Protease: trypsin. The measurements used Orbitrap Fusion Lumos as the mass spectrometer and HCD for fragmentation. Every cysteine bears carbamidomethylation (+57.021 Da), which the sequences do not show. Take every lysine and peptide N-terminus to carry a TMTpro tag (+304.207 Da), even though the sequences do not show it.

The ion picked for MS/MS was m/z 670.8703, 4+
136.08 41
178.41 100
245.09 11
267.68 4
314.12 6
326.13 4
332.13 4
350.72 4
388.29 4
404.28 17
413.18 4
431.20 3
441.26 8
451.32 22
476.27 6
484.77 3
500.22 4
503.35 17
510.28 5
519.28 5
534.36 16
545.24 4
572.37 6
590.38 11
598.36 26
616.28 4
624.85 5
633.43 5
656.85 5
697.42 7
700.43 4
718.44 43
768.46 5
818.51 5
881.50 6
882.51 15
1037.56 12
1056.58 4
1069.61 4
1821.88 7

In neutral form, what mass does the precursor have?
The value is 2679.452 Da, the product of (m/z − 1.00728) and 4.

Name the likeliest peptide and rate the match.
VVSQYSSLLSPM[Oxidation]SVNAVM[Oxidation]K
Match confidence: 99%
Runners-up: none found

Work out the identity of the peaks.
136.08 -> imm. Y | 245.09 -> internal PM[Oxidation] | 314.12 -> internal SPM[Oxidation]-H2O | 332.13 -> internal SPM[Oxidation] | 404.28 -> b1 | 431.20 -> internal PM[Oxidation]SV | 451.32 -> y1 | 503.35 -> b2 | 534.36 -> y2-CH4SO | 545.24 -> internal PM[Oxidation]SVN | 572.37 -> b3-H2O | 590.38 -> b3 | 598.36 -> y2 | 616.28 -> internal PM[Oxidation]SVNA | 624.85 -> y9-CH4SO++ | 633.43 -> y3-CH4SO | 656.85 -> y9++ | 697.42 -> y3 | 700.43 -> b4-H2O | 718.44 -> b4 | 768.46 -> y4 | 818.51 -> y5-CH4SO | 881.50 -> b5 | 882.51 -> y5 | 1037.56 -> b7-H2O